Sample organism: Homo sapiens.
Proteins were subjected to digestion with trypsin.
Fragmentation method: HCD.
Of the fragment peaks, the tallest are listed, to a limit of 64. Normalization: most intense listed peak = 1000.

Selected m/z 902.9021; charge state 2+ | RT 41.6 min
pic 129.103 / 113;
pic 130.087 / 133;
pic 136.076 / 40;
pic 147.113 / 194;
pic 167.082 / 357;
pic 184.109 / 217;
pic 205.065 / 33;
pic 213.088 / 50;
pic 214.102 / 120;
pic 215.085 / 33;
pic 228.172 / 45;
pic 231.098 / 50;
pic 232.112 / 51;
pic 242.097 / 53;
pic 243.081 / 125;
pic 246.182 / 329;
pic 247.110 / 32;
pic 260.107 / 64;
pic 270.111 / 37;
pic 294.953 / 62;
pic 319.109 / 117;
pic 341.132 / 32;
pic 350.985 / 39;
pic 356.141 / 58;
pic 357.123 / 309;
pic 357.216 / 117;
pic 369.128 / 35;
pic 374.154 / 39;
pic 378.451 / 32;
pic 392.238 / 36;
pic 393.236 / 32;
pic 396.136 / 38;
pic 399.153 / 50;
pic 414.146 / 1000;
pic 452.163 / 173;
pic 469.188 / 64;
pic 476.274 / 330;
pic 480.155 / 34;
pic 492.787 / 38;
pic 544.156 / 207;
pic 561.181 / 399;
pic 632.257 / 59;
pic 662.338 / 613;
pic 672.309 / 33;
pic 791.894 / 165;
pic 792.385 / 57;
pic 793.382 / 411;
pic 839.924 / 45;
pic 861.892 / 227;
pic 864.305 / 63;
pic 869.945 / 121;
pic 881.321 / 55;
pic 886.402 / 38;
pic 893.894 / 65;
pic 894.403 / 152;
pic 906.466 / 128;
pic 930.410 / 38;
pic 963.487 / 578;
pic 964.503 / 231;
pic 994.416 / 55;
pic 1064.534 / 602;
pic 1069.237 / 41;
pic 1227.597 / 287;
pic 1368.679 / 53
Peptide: QMNGM[+15.9949]YTGLMGETEVK (99%)
Mods: oxidation on M5
Chemical formula: C74H121N19O27S3
Cleavages seen: 11 of 15
Source protein: Transmembrane protein 200A (TMEM200A, Q86VY9)
Location: 180-195
Measured neutral mass: 1803.790 Da
Order not fixed by the main ion series: Q1-M2, G4-M5, G11-E12, T13-E14
Marked peaks: 147.113 (y1+), 246.182 (y2+), 476.274 (y4+), 662.338 (y6+), 793.382 (y7+), 906.466 (y8+), 963.487 (y9+), 1064.534 (y10+), 1227.597 (y11+), 260.107 (b2+), 374.154 (b3+), 129.103 (y1-H2O+), 130.087 (y1-NH3+), 228.172 (y2-H2O+), 357.216 (y3-H2O+), 242.097 (b2-H2O+), 243.081 (b2-NH3+), 356.141 (b3-H2O+), 357.123 (b3-NH3+), 414.146 (b4-NH3+), 561.181 (b5-NH3+), 994.416 (b9-H2O+), 232.112 (a2+), 893.894 (p-H2O++), 205.065 (int GM[+15.9949]), 213.088 (int ET-H2O), 231.098 (int ET), 319.109 (int NGM[+15.9949]), 136.076 (imm Y)